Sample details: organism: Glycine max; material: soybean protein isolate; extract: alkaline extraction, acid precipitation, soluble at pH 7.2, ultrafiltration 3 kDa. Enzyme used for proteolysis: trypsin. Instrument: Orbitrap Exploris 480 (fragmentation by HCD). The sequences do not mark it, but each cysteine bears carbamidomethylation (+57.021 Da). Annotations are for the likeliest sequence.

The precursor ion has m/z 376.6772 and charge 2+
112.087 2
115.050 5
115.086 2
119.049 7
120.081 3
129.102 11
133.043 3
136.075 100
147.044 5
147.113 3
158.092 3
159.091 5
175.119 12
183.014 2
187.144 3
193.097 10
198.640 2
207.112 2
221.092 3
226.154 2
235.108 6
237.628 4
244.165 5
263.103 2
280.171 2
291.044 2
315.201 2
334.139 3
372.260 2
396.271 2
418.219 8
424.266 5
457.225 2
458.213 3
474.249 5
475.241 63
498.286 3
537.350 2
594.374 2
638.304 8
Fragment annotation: 112.087: immonium R-NH3, 115.050: b2, 136.075: immonium Y, 158.092: y1-NH3, 159.091: immonium W, 175.119: y1, 193.097: int GY-CO, 221.092: int GY, 418.219: y3, 458.213: y4-NH3, 475.241: y4, 638.304: y5
Sequence: GGYGGWR [0.95]
Formula: C34H45N11O9; Monoisotopic mass: 751.3402 Da; Mass error: -0.4 ppm; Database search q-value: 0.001; Source protein: Glycine-rich protein (LOC100781398, I1KL02); Species: Glycine max; Precursor neutral mass: 751.340 Da; Residues whose order the peaks leave open: G5-W6